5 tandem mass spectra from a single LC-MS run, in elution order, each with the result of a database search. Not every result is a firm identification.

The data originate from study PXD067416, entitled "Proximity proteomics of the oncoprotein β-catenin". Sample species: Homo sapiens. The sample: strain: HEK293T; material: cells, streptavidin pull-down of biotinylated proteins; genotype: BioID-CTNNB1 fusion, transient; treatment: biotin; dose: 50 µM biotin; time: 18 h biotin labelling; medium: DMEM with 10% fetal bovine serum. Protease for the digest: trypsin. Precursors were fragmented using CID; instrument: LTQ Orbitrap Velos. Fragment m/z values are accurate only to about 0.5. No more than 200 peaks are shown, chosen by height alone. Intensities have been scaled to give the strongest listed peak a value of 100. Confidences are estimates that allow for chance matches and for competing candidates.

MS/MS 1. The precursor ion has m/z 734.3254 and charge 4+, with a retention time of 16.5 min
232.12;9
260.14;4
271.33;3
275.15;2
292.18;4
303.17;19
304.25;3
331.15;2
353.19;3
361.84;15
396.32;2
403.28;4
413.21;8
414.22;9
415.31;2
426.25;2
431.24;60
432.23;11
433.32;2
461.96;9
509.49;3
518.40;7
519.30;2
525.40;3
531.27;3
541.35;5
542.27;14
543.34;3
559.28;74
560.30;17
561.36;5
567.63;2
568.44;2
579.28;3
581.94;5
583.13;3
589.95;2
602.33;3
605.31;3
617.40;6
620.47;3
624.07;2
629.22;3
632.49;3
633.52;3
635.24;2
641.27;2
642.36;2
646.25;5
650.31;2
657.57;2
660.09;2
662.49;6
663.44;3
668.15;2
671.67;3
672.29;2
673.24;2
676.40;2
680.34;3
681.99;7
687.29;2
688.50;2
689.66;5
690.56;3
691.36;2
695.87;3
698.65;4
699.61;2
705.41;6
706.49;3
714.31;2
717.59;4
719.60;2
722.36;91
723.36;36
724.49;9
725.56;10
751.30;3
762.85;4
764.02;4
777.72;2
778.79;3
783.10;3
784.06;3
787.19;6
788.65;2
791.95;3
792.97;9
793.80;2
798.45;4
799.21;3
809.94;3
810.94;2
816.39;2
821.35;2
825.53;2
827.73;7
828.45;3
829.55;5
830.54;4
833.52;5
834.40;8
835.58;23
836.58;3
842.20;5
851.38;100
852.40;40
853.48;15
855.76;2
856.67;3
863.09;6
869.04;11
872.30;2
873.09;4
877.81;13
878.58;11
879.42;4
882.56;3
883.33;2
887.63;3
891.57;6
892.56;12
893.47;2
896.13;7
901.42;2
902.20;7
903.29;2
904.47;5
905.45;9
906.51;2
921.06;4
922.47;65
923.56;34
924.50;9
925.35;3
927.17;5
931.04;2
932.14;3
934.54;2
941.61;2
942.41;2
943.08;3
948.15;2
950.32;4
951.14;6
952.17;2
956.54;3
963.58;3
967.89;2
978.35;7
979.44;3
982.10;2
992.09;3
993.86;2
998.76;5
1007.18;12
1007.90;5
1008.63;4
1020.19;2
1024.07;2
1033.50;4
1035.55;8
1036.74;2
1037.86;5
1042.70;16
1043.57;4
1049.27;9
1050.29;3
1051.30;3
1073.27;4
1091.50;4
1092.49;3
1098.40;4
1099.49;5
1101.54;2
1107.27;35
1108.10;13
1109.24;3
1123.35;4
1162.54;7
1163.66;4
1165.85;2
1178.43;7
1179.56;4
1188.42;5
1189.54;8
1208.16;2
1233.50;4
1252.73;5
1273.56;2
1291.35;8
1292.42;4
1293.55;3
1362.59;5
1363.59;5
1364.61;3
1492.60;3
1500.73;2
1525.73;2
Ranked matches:
1. ESTTSEQ(deam)SARMTAMDNASKNASEMIDK [tentative, 40%]
2. ESTTSEQSARMTAMDN(deam)ASKNASEMIDK [speculative, 10%]
Positional isomers that this scan does not fully resolve.
Fragment annotation under the best match:
b8 851.38
y6 722.36
b9 922.47
b8 iso1 852.40
y6 iso1 723.36
b21²⁺ 1107.27
b9 iso1 923.56
y19²⁺ 1042.70
y6²⁺ 361.84
y15³⁺ 542.27
y18²⁺ 1007.18
b9²⁺ 461.96
b9-NH3 905.45
y9 1035.55
b9-NH3 iso1 906.51
y9 iso1 1036.74

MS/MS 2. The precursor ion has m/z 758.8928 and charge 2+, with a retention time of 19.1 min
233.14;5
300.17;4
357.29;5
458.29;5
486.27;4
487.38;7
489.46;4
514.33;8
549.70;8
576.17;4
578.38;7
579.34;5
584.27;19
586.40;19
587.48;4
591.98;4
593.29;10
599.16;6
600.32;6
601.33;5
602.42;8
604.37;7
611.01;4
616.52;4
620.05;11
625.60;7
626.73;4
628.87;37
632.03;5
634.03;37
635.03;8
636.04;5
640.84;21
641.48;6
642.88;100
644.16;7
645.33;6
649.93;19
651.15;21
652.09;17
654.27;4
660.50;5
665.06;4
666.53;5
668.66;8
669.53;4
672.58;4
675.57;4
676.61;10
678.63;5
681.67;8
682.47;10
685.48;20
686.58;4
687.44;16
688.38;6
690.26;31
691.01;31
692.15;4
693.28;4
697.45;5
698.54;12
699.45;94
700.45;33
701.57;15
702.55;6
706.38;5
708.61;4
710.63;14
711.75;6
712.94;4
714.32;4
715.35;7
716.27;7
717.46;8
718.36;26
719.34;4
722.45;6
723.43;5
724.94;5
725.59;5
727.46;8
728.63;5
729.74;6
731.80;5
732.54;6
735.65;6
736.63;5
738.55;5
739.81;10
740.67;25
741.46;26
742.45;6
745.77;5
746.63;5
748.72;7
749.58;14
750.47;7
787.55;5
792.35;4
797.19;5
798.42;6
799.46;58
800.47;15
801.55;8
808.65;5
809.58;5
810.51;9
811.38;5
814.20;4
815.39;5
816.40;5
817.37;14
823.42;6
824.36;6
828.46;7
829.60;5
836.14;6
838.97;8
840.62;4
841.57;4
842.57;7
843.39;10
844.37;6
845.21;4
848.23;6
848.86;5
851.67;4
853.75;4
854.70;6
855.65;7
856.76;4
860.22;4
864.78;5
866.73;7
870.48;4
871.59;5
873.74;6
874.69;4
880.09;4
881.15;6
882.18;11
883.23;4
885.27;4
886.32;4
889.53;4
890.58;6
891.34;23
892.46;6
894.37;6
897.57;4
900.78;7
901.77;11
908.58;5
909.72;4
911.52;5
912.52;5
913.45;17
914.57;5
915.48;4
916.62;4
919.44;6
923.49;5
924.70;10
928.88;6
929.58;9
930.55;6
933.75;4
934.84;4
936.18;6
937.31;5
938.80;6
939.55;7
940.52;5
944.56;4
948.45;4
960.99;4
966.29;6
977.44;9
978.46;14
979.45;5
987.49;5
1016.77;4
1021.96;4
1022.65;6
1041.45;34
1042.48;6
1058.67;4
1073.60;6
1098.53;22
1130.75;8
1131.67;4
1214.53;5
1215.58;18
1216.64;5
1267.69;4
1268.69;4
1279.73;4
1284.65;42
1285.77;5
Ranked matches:
1. RVEESVVNQGWIT [firm, 99%]
Fragment annotation:
b11²⁺ 642.88
b12²⁺ 699.45
b7 799.46
b11 1284.65
b9 1041.45
y6 718.36
b10 1098.53
b5-NH3 584.27
y5-H2O 586.40
b8 913.45
b7 iso1 800.47
y7 817.37
b4 514.33
y5 604.37
b9 iso1 1042.48
b8 iso1 914.57
y4-H2O 458.29
b11 iso1 1285.77
y2 233.14
y5-H2O iso1 587.48
a4 486.27
y6 iso1 719.34

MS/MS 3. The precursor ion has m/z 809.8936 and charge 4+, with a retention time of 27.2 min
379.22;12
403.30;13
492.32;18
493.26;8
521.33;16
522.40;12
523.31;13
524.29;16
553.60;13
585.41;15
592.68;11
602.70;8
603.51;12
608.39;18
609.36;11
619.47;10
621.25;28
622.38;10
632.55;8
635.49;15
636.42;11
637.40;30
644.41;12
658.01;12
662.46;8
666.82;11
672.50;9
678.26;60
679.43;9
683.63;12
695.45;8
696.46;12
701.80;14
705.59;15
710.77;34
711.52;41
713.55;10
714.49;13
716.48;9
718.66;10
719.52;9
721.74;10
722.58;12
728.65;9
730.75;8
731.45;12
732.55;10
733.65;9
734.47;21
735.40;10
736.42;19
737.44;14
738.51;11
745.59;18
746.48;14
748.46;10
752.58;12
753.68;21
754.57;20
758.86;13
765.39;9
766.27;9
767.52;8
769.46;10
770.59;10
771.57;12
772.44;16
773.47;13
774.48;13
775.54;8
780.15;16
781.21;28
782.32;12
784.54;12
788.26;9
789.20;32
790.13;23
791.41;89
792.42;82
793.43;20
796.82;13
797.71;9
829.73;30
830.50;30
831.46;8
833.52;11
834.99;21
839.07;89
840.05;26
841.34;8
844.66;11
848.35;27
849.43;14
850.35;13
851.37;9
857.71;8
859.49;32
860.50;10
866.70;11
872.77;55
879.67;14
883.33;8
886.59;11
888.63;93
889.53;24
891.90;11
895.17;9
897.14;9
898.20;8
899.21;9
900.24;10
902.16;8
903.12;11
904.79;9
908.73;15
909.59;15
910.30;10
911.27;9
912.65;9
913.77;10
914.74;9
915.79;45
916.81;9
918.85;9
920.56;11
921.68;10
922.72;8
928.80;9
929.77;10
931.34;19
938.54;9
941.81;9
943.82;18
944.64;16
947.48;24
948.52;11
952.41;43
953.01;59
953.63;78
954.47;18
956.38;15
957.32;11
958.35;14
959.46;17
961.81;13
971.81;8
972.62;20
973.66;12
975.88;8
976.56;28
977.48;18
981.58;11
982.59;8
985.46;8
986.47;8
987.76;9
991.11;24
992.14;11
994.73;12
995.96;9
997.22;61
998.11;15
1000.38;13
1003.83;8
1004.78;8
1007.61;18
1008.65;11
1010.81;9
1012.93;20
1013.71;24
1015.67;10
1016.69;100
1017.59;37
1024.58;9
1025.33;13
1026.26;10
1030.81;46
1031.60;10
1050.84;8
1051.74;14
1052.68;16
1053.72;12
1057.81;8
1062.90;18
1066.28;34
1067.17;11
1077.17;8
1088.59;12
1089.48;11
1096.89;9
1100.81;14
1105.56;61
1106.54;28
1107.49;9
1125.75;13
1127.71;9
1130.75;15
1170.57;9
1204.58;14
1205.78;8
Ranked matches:
1. MIKEESDYHDLESVVQQVEQNLELMTK with an M+1 precursor [tentative, 60%]
2. MIKEESDYHDLESVVQQ(deam)VEQNLELMTK [speculative, 10%]
3. MIKEESDYHDLESVVQ(deam)QVEQNLELMTK [speculative, 10%]
4. MIKEESDYHDLESVVQQVEQN(deam)LELMTK [speculative, 5%]
Fragment annotation under the best match:
b17²⁺ 1016.69
b15²⁺ 888.63
b14²⁺ 839.07
y9 1105.56
b17³⁺ 678.26
b26³⁺ 1030.81
b23³⁺ 915.79
b16²⁺ 952.41
b18²⁺ 1066.28
b13²⁺ 789.20
y9 iso1 1106.54
y5 621.25
y8 976.56
y7 848.35
y6 734.47
y8 iso1 977.48
y4 492.32
y7 iso1 849.43
y10 1204.58
y3 379.22
y5 iso1 622.38
y6 iso1 735.40
y4 iso1 493.26
y17-H2O²⁺ 985.46

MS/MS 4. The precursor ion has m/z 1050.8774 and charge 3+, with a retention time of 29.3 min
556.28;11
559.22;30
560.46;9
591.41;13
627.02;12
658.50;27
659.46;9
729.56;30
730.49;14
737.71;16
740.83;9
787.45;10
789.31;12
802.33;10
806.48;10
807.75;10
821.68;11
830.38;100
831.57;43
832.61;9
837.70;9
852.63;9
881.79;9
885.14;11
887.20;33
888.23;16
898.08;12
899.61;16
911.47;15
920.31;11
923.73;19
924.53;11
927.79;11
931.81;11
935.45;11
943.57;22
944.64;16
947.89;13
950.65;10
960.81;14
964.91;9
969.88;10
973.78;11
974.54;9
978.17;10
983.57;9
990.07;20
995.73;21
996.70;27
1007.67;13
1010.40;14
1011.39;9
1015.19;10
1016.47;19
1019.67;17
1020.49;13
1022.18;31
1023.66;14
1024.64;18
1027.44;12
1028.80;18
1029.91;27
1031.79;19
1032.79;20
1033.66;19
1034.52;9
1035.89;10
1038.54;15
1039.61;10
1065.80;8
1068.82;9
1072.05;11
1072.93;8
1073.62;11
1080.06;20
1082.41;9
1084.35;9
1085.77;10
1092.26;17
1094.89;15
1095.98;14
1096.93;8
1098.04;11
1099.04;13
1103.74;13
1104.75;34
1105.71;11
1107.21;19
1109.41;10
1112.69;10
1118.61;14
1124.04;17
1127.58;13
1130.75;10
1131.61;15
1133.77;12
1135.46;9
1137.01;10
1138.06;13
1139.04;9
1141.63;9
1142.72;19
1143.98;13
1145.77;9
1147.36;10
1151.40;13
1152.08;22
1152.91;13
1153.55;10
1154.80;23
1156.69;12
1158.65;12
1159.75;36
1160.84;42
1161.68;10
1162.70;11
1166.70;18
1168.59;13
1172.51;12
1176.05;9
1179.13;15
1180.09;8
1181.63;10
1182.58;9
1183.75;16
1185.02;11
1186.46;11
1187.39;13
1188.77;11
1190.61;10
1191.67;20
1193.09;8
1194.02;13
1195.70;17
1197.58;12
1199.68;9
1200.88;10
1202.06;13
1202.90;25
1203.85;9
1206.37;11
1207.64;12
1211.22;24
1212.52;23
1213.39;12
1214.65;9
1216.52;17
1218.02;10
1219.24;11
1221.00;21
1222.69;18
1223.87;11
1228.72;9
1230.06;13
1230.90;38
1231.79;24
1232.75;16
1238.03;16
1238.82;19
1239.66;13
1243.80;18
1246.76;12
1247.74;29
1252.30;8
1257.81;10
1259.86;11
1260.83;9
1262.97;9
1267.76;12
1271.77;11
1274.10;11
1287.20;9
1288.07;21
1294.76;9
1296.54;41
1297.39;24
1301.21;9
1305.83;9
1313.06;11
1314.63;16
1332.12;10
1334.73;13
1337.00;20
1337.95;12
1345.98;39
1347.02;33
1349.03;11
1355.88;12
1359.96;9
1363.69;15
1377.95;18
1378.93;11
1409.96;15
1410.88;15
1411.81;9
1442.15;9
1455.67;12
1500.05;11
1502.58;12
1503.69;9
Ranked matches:
1. ILGMEVHQQNALFQYFADTLTAVVQNAK with an M+1 precursor [tentative, 55%]
2. ILGMEVHQQN(deam)ALFQYFADTLTAVVQNAK [speculative, 15%]
3. ILGMEVHQQNALFQ(deam)YFADTLTAVVQNAK [speculative, 5%]
4. ILGMEVHQQ(deam)NALFQYFADTLTAVVQNAK [speculative, 5%]
Fragment annotation under the best match:
y8 830.38
y8 iso1 831.57
b20²⁺ 1160.84
b23²⁺ 1296.54
b24²⁺ 1345.98
y12 1230.90
y11 1159.75
b15²⁺ 887.20
y7 729.56
y6 658.50
y12 iso1 1231.79
y9 943.57
y13 1377.95
y9 iso1 944.64
y7 iso1 730.49
b12 1334.73
y13 iso1 1378.93
y6 iso1 659.46

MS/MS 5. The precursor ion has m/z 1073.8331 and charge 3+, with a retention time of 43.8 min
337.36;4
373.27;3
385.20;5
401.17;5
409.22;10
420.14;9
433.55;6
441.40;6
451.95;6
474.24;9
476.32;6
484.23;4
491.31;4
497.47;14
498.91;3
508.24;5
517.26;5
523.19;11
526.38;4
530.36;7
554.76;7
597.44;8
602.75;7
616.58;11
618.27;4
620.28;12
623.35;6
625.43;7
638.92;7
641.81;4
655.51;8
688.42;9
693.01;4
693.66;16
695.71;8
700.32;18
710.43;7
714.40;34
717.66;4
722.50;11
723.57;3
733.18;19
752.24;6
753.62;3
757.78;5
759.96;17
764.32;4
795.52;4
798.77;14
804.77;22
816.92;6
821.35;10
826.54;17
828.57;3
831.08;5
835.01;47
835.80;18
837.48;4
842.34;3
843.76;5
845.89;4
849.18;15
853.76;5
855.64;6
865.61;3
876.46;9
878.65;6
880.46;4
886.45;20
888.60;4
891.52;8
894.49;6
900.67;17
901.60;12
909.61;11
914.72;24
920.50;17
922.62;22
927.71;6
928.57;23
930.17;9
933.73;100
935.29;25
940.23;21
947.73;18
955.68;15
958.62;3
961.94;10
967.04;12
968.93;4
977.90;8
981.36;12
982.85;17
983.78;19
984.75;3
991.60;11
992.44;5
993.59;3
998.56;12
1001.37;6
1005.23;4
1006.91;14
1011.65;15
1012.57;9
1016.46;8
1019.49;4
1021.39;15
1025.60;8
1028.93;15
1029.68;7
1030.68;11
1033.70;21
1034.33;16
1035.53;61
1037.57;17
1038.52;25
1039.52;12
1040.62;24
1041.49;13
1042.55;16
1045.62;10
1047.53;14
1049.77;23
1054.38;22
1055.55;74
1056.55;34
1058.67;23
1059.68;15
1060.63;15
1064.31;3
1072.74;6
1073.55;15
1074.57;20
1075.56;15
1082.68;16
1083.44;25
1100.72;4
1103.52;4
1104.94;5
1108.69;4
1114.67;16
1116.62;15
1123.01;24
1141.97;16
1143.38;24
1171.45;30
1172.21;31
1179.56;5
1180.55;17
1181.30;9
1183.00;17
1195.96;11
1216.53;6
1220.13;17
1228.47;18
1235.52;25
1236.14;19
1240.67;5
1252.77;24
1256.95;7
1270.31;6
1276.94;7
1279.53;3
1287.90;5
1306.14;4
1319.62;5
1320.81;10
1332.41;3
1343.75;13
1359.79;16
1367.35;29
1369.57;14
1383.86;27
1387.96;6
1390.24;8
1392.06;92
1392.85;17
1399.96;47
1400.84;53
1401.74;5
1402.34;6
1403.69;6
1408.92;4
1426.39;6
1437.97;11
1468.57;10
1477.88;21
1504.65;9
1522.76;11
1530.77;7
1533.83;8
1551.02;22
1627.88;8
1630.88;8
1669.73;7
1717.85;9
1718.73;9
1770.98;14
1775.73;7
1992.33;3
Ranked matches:
1. AAM(ox)FPETLDEGMQIPSTQ(deam)FDAAHPTNVQR [tentative, 40%]
2. AAM(ox)FPETLDEGMQ(deam)IPSTQFDAAHPTNVQR [speculative, 30%]
Positional isomers that this scan does not fully resolve.
Fragment annotation under the best match:
y25²⁺ 1392.06
b26-H2O²⁺ 1400.84
y15²⁺ 835.01
y6 714.40
y21²⁺ 1172.21
y8 922.62
y22²⁺ 1228.47
b18²⁺ 982.85
y20²⁺ 1114.67
y18²⁺ 1021.39
y24²⁺ or b25-H2O²⁺ 1343.75
y15 1669.73
y3-NH3 385.20
y10 1108.69
b7 764.32
b10-H2O 1103.52